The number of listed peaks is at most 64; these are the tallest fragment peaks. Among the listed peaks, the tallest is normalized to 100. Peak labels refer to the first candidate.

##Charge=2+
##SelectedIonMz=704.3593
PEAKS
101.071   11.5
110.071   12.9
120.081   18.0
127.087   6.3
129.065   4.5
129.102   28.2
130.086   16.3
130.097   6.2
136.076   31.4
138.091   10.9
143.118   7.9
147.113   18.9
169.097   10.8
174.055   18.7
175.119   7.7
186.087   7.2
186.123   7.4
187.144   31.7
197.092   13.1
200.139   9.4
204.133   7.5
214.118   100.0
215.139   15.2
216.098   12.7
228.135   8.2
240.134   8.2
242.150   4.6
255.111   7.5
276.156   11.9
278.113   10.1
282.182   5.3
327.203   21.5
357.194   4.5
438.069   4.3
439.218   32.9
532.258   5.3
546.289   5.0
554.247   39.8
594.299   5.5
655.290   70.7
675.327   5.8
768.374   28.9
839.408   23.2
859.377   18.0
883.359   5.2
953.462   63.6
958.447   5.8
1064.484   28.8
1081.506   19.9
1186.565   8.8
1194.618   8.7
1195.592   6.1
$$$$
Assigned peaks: 101.071 is Q immonium; 129.102 is y1-H2O+; 130.086 is y1-NH3+; 136.076 is Y immonium; 147.113 is y1+; 186.087 is int(NA); 186.123 is a2+; 187.144 is int(IT-CO); 197.092 is b2-NH3+; 200.139 is int(NL-CO); 214.118 is b2+; 215.139 is int(IT); 228.135 is int(NL); 242.150 is int(LQ); 276.156 is y2+; 327.203 is b3+; 439.218 is y3+; 532.258 is y9-H2O++; 554.247 is y4+; 655.290 is y5+; 768.374 is y6+; 839.408 is y7+; 953.462 is y8+; 1064.484 is y9-NH3+; 1081.506 is y9+; 1194.618 is y10+
What it could be:
* VNLQNAITN[+0.9840]YEK [0.99]
Mods: deamidation on N9 | Monoisotopic mass: 1406.7042 Da | Precursor error: -0.1 ppm | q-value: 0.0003 | Neutral mass: 1406.704 Da

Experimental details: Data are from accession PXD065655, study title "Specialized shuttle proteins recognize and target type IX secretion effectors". Derived from Flavobacterium johnsoniae. Sample details: strain: CJ1827 (streptomycin-resistant derivative of ATCC 17061); material: cell lysate; medium: Casitone Yeast Extract (CYE); extract: anti-GFP co-immunoprecipitation after DSSO cross-linking. The peptides result from digestion with trypsin. Instrument | Q Exactive Plus. Fragment peaks have been charge-reduced to 1+ wherever their charge could be determined.